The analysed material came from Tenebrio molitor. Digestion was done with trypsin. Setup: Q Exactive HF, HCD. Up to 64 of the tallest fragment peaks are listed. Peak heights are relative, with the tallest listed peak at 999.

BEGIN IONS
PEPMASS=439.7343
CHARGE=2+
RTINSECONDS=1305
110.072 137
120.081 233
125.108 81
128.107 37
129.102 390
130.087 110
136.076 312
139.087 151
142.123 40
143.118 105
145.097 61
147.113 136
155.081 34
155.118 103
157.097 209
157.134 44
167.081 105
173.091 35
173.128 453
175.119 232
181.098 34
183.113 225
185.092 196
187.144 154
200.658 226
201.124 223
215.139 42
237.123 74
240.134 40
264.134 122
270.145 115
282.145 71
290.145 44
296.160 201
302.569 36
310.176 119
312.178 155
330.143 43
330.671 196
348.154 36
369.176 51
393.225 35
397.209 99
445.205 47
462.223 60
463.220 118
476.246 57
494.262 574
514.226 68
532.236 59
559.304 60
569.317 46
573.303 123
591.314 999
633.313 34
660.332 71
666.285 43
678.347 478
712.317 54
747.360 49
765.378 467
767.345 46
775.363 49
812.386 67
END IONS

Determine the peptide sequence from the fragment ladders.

Precursor neutral mass is 877.454 Da (m/z 439.7343, charge state 2+).

From a start of water plus a proton (19.018), the y ions read from the C-terminal end:
y1 147.113: +128.095 = K
y2 310.176: +163.063 = Y
y3 397.209: +87.033 = S
y4 494.262: +97.053 = P
y5 591.314: +97.052 = P
y6 678.347: +87.033 = S
y7 765.378: +87.031 = S
The whole peptide (MH+) lies 113.08 above the last y ion, matching L/I

The matched peptide is LSSPPSYK, calculated mass 877.455 Da. Note that the steps do not separate L from I.

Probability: 0.99
Fragment assignments: [(147.11, "y1"), (310.18, "y2"), (397.21, "y3"), (494.26, "y4"), (591.31, "y5"), (296.16, "y5++"), (678.35, "y6"), (765.38, "y7"), (201.12, "b2"), (129.10, "y1-H2O"), (130.09, "y1-NH3"), (476.25, "y4-H2O"), (573.30, "y5-H2O"), (660.33, "y6-H2O"), (330.67, "y6-H2O++"), (747.36, "y7-H2O"), (183.11, "b2-H2O"), (270.15, "b3-H2O"), (173.13, "a2"), (157.10, "internal SP-CO"), (167.08, "internal SP-H2O"), (185.09, "internal SP"), (264.13, "internal SPP-H2O"), (282.15, "internal SPP"), (330.14, "internal PSY-H2O"), (348.15, "internal PSY"), (369.18, "internal SSPP"), (445.21, "internal PPSY"), (136.08, "immonium Y")]